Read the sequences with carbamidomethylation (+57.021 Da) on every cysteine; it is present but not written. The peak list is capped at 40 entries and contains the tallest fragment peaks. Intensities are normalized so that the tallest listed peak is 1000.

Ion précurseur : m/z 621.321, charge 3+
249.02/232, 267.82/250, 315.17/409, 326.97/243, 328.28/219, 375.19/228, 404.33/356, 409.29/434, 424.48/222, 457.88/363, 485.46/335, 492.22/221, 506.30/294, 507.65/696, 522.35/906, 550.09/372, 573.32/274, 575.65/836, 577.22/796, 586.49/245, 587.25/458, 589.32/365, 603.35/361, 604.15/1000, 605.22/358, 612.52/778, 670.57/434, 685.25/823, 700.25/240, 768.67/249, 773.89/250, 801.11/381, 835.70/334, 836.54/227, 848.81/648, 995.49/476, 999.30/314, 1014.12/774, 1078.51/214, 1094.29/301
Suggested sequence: VSKISEEQLYYLM(+15.99)SR, probability 99%
PTMs: oxidation on M13; Formula: C82H132N20O27S; Monoisotopic mass: 1860.9292 Da; Bonds covered: 6 of 14; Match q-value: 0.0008; From protein: Iron-regulated ABC transporter membrane component SufB (C8U37_11210, A0A2T5IIW4); Precursor neutral mass: 1860.941 Da; Order taken from the database: V1-K3, I4-L9, S14-R15
Peak annotations: 315.17 = b3, 409.29 = y3, 507.65 = b9 2+, 522.35 = y4, 589.32 = b10 2+, 685.25 = y5, 801.11 = b13 2+

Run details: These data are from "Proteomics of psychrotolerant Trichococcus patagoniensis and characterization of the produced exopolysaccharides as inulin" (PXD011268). This sample is of Trichococcus patagoniensis origin. Recorded for this sample: strain: DSM 18806T; material: cells; treatment: growth at 30 °C; extract: French press lysate, in-gel tryptic digest; fraction: gel slice b. Protease for the digest: trypsin. Acquired on LTQ Orbitrap with CID. Fragments were measured at unit resolution, so match them within 0.5 m/z.